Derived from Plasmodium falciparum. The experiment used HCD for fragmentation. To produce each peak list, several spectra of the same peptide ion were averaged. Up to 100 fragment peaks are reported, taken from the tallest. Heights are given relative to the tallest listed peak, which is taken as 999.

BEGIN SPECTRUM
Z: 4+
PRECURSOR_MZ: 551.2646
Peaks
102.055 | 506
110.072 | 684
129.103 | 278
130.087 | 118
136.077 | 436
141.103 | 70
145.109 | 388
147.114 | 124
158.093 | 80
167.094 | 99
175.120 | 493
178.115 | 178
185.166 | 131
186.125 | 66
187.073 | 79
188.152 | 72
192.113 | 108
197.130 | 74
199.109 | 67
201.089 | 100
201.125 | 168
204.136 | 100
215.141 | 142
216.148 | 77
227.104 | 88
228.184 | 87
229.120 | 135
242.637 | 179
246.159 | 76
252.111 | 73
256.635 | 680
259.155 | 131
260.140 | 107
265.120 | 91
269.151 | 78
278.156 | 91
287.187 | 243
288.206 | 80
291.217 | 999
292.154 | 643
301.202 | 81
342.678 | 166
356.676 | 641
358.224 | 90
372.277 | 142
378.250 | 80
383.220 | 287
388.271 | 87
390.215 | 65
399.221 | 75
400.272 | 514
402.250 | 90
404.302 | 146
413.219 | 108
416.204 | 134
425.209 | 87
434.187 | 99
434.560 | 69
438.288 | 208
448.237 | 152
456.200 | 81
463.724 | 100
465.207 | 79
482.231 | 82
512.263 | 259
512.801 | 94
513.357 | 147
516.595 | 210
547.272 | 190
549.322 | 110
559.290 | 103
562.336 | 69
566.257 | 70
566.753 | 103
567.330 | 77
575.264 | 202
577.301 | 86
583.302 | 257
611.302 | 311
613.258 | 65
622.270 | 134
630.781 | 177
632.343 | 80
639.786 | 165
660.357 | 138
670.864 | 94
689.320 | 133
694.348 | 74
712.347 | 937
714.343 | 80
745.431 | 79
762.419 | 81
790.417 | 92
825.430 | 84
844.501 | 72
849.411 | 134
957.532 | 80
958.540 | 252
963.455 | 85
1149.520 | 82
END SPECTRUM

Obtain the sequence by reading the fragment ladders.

Converting the precursor at m/z 551.2646 (4+) to neutral mass gives 2201.029 Da.

From a start of water plus a proton (19.018), the y ions read from the C-terminal end:
y1 175.120: +156.102 = R
y2 288.206: +113.086 = L/I
y 448.237: +160.031 = possibly C + G (order not shown)
y 611.302: +163.065 = Y
y 849.411: +238.109 = possibly H + T (order not shown)
y 963.455: +114.044 = N
y 1149.520: +186.065 = possibly W, or A + D, or E + G (order not shown)
Last y ion to MH+: 1052.52 = residues left unassigned

b ions in order from the N-terminus, measured from a proton (1.007):
b1 246.159: +245.152 = T with the terminal +144.10
b2 383.220: +137.061 = H
b3 512.263: +129.043 = E
b4 583.302: +71.039 = A
b5 712.347: +129.045 = E
b6 825.430: +113.083 = L/I

b 825.430 plus y 1149.520 differs from the neutral mass plus two protons by 228.09 = possibly D + L/I, or E + V, or M + P, or N + N (order not shown)

These steps get as far as [iTRAQ4plex]-THEAEL[228.09][186.065]N[238.109]Y[160.031]LR, leaving the gaps open. Read L as L or I.

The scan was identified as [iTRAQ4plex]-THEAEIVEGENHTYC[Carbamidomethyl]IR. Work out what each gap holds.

The gap of 228.09 is VE, calculated 228.111.
The gap of 186.065 is GE, calculated 186.064.
The gap of 238.109 is HT, calculated 238.107.
The gap of 160.031 is C[Carbamidomethyl], calculated 160.031.
Peptide mass: 2201.029 Da (calculated).

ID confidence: 0.99
Fragment assignments:
102.055 imm E
110.072 imm H
136.077 imm Y
145.109 whole tag
158.093 y1-NH3
175.120 y1
187.073 int EG
192.113 b2++
201.089 int EA
201.125 int VE-CO
229.120 int VE
246.159 b1
252.111 int NH
256.635 b3++
265.120 int TY
288.206 y2
292.154 b4++
356.676 b5++
383.220 b2
399.221 int IVEG
413.219 b6++
416.204 y6-H2O++
425.209 y6++
448.237 y3
482.231 y7++
512.263 b3
566.257 y9-H2O++
566.753 y9-NH3++
575.264 y9++
583.302 b4
611.302 y4
630.781 y10-H2O++
639.786 y10++
689.320 y11++
712.347 b5
825.430 b6
849.411 y6
963.455 y7
1149.520 y9